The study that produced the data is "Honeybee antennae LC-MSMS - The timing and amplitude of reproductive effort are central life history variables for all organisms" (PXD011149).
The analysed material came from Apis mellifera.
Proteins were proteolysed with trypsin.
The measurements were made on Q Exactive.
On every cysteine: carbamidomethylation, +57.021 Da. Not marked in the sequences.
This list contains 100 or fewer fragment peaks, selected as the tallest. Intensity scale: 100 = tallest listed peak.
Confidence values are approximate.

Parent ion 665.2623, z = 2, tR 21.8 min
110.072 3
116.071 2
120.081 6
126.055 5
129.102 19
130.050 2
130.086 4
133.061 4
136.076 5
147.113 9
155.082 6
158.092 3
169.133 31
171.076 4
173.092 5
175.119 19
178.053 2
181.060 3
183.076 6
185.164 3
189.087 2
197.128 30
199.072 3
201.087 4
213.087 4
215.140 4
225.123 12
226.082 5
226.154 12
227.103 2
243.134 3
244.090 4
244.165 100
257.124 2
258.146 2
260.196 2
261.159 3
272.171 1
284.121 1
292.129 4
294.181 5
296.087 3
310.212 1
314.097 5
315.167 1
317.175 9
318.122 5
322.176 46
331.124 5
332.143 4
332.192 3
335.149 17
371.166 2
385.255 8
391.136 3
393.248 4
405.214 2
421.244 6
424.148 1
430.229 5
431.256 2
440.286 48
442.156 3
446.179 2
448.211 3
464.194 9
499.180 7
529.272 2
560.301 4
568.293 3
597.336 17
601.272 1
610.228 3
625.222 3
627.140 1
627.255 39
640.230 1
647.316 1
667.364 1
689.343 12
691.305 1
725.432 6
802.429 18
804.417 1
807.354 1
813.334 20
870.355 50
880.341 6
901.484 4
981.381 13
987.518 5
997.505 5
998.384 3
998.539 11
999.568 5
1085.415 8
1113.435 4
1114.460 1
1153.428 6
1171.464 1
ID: ESDQGWYECR
Probability: 0.99
Modifications: only the fixed ones; Elemental formula: C55H76N16O21S; Precursor error: +0.7 ppm; Share of listed intensity explained: 26%; Bonds covered: 7 of 9; Taxon: Apis mellifera
Marked peaks:
Imm-Y	136.076
y1-NH3	158.092
y1	175.119
a2	189.087
b2-H2O	199.072
b3-H2O	314.097
y2-NH3	318.122
int. SDQ	331.124
y2	335.149
b4-H2O	442.156
y3-H2O	446.179
y3	464.194
b5-H2O	499.180
y4-NH3	610.228
y4	627.255
y5	813.334
y6	870.355
y7-NH3	981.381
y8	1113.435